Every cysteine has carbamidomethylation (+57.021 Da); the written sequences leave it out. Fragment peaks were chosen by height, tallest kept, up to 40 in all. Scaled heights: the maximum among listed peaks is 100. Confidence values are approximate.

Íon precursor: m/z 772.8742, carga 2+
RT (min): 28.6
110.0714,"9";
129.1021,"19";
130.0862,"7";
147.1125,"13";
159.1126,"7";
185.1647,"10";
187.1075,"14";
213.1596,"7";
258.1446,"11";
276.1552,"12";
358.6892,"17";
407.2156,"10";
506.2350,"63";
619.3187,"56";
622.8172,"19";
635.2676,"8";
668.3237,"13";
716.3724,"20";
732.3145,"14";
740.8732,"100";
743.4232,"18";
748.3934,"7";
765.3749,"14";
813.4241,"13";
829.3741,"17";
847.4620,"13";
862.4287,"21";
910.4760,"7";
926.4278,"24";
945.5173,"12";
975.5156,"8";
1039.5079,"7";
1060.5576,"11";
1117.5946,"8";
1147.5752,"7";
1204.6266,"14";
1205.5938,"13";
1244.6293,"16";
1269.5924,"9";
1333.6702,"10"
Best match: RSFDIPPPPM(ox)DEK
Match probability: 0.99
Modified residues: oxidation on M10
Molecular formula: C68H105N17O22S
Monoisotopic mass: 1543.7341 Da
Precursor mass error: -0.2 ppm
Cleavages seen: 7 of 12
Taxon: Homo sapiens
Measured neutral mass: 1543.734 Da
Residues the ladder does not order: R1-D4, P9-D11
Fragment assignments:
129.1021,y1-H2O
130.0862,y1-NH3
147.1125,y1
258.1446,y2-H2O
276.1552,y2
358.6892,b6^2+
407.2156,b7^2+
506.2350,b4
619.3187,b5
635.2676,y5
668.3237,y6-CH4SO
716.3724,b6
740.8732,precursor-CH4SO^2+
765.3749,y7-CH4SO
813.4241,b7
829.3741,y7
862.4287,y8-CH4SO
910.4760,b8
926.4278,y8
975.5156,y9-CH4SO
1039.5079,y9
1205.5938,b11-CH4SO
1269.5924,b11

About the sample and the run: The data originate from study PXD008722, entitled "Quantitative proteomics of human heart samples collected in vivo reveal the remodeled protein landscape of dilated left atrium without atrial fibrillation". Material from Homo sapiens was analysed. Sample details: material: right atrium biopsy; clinical group: mitral valve regurgitation; fraction: 11. Digestion enzyme: trypsin. How were the spectra acquired? On Q Exactive, using HCD.